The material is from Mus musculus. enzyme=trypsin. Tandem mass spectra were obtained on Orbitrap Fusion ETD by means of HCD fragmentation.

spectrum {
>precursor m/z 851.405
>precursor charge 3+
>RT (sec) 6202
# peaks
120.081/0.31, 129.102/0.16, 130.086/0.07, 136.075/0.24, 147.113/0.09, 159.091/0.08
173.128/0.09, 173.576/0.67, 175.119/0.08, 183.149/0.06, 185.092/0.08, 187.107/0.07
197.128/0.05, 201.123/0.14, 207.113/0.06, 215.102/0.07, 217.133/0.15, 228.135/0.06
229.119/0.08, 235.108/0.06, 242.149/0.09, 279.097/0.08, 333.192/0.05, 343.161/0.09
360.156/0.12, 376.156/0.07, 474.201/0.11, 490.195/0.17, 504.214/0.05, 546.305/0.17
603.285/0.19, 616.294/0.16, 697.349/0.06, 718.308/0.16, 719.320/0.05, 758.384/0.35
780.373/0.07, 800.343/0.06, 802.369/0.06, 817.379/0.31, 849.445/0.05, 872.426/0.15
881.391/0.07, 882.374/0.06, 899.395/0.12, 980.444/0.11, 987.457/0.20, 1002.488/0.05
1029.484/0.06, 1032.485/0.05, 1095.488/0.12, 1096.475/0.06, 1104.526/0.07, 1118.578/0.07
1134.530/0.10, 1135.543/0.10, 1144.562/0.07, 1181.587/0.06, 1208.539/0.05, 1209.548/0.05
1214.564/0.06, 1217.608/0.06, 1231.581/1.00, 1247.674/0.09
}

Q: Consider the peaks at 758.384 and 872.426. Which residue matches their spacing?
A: The two peaks differ by 114.042; this matches asparagine (N), residue mass 114.043.

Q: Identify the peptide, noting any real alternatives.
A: DVQM(+15.99)LDVYDLIPFDNPDGGVWK (prob. 99%)

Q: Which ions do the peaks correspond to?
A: y11 (1231.581) | y7 (758.384) | b7 (817.379) | imm. F (120.081) | imm. Y (136.075) | y9 (987.457) | b5 (603.285) | b4 (490.195) | y5 (546.305) | y1-H2O (129.102) | y11^2+ (616.294) | b6 (718.308) | y8 (872.426) | int(LD-CO) (201.123) | b9 (1095.488) | int(PFD) (360.156) | b8 (980.444) | int(PFDN) (474.201) | y10 iso1 (1135.543) | y10 (1134.530) | b3 (343.161) | y1 (147.113) | imm. W (159.091) | int(LD) (229.119) | int(YD) (279.097) | a2 (187.107) | b2 (215.102) | int(M(+15.99)LD) (376.156) | y1-NH3 (130.086) | b10-CH4SO (1144.562) | int(VQ) (228.135) | y11-NH3 (1214.564) | b7-NH3 (800.343) | int(QM(+15.99)LD) (504.214) | y2 (333.192) | b10 iso1 (1209.548) | b10 (1208.539)

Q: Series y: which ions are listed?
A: y1, y2, y5, y7, y8, y9, y10 and y11.